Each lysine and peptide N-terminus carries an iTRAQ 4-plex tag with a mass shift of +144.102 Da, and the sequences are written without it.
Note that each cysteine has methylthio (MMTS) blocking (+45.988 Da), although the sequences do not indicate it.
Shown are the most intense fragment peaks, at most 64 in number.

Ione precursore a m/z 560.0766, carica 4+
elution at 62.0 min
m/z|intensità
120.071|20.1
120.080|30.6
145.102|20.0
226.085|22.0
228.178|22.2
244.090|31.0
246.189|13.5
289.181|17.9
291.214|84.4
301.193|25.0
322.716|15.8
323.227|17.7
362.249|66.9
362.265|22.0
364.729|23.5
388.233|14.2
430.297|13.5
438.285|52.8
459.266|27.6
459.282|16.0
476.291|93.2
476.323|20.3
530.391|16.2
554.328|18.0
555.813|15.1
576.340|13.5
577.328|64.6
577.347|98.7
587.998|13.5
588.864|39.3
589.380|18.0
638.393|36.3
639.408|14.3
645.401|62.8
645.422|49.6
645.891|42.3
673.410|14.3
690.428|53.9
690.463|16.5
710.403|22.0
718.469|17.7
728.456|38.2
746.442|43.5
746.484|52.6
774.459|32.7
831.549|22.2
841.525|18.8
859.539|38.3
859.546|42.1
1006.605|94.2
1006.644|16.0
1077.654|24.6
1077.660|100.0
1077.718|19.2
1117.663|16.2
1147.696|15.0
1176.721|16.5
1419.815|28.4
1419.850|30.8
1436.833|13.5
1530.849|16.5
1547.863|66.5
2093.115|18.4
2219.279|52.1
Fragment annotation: 291.214 -> y1 +K, 362.249 -> y2 +A, 476.291 -> y3 +N, 577.347 -> y4 +T, 289.181 -> y4++, 690.428 -> y5 +L, 530.391 -> b2 +LK, 645.422 -> b3 +D, 859.546 -> b5 +TI, 1006.605 -> b6 +F, 1077.654 -> b7 +A, 1176.721 -> b8 +V, 588.864 -> b8++, 645.891 -> b9++ +N, 1419.815 -> b10 +E, 710.403 -> b10++, 1547.863 -> b11 +Q, 459.266 -> y3-NH3, 673.410 -> y5-NH3, 728.456 -> b4-H2O, 364.729 -> b4-H2O++, 841.525 -> b5-H2O, 1530.849 -> b11-NH3, 831.549 -> a5, 555.813 -> p-NH3++++, 244.090 -> int. NE, 388.233 -> int. KD, 120.080 -> immonium F
Peptide call: LKDTIFAVNEQLTNAK (high, 99%)
Modifications: only the fixed ones; Chemical formula: C92[13C]9H169N24[15N]3O29; Error: -0.9 ppm; Matched intensity: 52%; Bond coverage: 13 of 15; Precursor neutral mass: 2236.277 Da

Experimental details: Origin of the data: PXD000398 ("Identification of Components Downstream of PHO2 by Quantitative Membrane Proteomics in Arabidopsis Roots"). The sample comes from Arabidopsis thaliana. Recorded for this sample: material: root; fraction: SCX fraction 48. The digest was prepared with trypsin. Instrument used: TripleTOF 5600.